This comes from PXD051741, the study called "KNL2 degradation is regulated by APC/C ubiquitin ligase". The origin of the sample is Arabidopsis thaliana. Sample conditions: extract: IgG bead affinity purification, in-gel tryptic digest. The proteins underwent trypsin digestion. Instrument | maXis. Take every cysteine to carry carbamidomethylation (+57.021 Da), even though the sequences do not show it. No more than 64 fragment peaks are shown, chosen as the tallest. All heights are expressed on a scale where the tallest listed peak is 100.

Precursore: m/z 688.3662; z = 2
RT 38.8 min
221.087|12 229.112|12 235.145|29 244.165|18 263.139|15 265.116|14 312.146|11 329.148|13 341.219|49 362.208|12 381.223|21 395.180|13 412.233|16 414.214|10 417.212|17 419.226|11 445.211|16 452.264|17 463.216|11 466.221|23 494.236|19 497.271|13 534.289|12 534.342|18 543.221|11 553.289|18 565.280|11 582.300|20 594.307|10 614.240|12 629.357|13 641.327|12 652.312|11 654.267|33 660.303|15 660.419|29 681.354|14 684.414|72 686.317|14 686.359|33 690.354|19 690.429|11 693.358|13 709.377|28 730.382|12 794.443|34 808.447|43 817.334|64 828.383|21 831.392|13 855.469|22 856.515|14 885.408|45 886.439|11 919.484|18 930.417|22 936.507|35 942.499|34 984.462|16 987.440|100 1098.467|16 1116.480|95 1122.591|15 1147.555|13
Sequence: GPVWQVAWAHPK
Confidence: 0.90
Competing matches: -
Mass error: -1.3 ppm
Explained intensity: 15%
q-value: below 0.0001
Neutral mass: 1374.718 Da
Order not shown by the fragments: G1-V3, A7-W8, P11-K12
Annotation: y7 = 808.447, y8 = 936.507, y6 = 709.377, y3 = 381.223, y8-NH3 = 919.484, y2 = 244.165, y9-NH3 2+ = 553.289, y4 = 452.264, y9 = 1122.591